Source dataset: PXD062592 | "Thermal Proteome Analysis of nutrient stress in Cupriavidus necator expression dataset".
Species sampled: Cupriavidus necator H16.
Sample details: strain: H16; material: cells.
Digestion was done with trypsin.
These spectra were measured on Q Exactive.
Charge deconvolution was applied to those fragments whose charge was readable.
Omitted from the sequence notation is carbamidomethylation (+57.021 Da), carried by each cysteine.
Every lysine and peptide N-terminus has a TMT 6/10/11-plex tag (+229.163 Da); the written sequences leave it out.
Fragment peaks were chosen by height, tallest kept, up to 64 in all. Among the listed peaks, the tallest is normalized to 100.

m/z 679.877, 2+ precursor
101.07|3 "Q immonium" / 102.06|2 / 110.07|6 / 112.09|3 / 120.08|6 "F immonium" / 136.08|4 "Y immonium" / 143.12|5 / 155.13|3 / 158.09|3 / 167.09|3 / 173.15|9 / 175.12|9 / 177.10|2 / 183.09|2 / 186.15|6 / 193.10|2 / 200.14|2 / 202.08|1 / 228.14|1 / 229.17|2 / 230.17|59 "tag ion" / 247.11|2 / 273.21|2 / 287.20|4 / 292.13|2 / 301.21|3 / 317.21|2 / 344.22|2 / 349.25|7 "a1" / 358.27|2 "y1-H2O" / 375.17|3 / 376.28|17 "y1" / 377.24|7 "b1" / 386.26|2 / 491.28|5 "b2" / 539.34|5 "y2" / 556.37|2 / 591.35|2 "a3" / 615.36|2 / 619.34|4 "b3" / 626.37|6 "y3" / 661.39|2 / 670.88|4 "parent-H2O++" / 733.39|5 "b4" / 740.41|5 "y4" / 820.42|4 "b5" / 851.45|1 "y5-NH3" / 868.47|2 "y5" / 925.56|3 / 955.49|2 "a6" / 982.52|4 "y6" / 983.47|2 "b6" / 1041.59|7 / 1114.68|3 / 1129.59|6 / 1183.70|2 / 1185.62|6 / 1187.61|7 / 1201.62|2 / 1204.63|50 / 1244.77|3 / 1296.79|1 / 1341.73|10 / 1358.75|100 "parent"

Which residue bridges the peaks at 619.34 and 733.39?
The residue matching the gap of 114.05 is asparagine (N), residue mass 114.04.

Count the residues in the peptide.
Peptide length = 7 residues.

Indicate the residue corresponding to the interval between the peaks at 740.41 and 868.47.
Spacing 128.06 -> glutamine (Q), residue mass 128.06.

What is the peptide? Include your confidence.
FNQNSYK 0.99

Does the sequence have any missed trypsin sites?
Zero.

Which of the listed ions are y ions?
y1, y2, y3, y4, y5 and y6.

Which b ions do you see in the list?
b1, b2, b3, b4, b5 and b6.